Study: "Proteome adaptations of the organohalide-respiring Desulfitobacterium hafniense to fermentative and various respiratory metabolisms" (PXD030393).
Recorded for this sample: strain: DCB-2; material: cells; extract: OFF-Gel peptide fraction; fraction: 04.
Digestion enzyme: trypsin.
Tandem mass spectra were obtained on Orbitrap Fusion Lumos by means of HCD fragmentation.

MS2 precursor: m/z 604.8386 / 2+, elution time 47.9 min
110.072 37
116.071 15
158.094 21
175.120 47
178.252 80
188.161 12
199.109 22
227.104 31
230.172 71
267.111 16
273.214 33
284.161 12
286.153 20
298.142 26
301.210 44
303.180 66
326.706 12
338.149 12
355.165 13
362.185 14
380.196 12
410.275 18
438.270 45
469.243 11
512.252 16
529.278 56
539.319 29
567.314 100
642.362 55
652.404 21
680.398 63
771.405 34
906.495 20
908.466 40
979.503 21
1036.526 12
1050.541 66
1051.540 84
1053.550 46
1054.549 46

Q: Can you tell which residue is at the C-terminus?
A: The residue is arginine (R).

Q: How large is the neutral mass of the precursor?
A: M = (m/z − 1.00728) × 2 = 1207.663 Da.

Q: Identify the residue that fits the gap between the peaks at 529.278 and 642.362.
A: Measured gap 113.084 versus residue mass 113.084: a match to leucine or isoleucine (L/I).

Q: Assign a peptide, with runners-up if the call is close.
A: (tmt)-AHEIPEAGR [0.99]

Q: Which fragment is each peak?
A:
567.314: b3
230.172: whole tag
303.180: y3
680.398: b4
529.278: y5
642.362: y6
175.120: y1
438.270: b2
301.210: b1
908.466: y8
110.072: H immonium
771.405: y7
273.214: a1
227.104: int PE
539.319: a3
298.142: int PEA
199.109: int PE-CO
652.404: a4
158.094: y1-NH3
286.153: y3-NH3
906.495: b6
410.275: a2
512.252: y5-NH3
267.111: int HE
362.185: int HEI-H2O
355.165: int PEAG
380.196: int HEI

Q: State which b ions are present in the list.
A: b1, b2, b3, b4 and b6.

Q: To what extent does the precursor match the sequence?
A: The calculated m/z comes out at 604.8329, for an error of +9.4 ppm.

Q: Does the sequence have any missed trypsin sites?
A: No, none.